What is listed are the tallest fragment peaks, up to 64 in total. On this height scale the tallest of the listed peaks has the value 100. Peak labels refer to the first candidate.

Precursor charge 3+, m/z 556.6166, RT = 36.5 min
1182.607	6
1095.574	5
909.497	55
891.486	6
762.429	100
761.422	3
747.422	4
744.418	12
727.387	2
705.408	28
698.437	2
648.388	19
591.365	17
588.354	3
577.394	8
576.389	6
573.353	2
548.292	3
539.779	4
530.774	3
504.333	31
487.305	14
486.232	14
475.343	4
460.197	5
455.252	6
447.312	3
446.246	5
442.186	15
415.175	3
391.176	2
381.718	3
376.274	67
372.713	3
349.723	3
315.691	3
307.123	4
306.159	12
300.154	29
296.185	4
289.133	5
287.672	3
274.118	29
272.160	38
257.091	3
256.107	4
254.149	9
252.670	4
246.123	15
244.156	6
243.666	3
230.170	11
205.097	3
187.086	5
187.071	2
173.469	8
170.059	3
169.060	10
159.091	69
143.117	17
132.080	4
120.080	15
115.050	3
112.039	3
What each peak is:
y1 +K[+229.1629] 376.27
y2 +Q 504.33
y2(2+) 252.67
y3 +S 591.37
y3(2+) 296.19
y4 +G 648.39
y5 +G 705.41
y6 +G 762.43
y6(2+) 381.72
y7 +F 909.50
y7(2+) 455.25
y8 +W 1095.57
y8(2+) 548.29
y9 +S 1182.61
b2 +[+42.0106]-SG 187.07
b3 +I 300.15
b4 +W 486.23
y2-NH3 487.31
y2-NH3(2+) 244.16
y3-H2O 573.35
y3-NH3(2+) 287.67
y4-H2O(2+) 315.69
y6-H2O 744.42
y6-H2O(2+) 372.71
y7-H2O 891.49
y7-H2O(2+) 446.25
y8-NH3(2+) 539.78
b2-H2O 169.06
a3 272.16
int GG 115.05
int FG 205.10
int WS-CO 246.12
int WS-H2O 256.11
int WS 274.12
int WFG 391.18
int WSW-H2O 442.19
int WSW 460.20
imm(F) 120.08
imm(W) 159.09
tag ion 230.17
Likeliest peptide: [+42.0106]-SGIWSWFGGGSQK[+229.1629]
Chance of being right: 0.99
Also possible: none close
Elemental formula: C75[13C]4H111N18[15N]O21
Share of listed intensity explained: 85%
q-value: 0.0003
From protein: Vacuolar-sorting protein SNF7 (CTHT_0052810, G0SDS4)
Protein positions: 2-14
Species: Chaetomium thermophilum
Precursor neutral mass: 1666.828 Da
Order not fixed by the main ion series: S1-G2

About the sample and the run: Material from Thermochaetoides thermophila was analysed. Recorded for this sample: strain: CGMCC 3.17990; material: mycelium; medium: CCM medium; time: 3 days growth; temperature: 30, 50 and 55 °C mixed in one TMT set; fraction: 8. The proteins underwent trypsin digestion. Setup: Q Exactive Plus, HCD.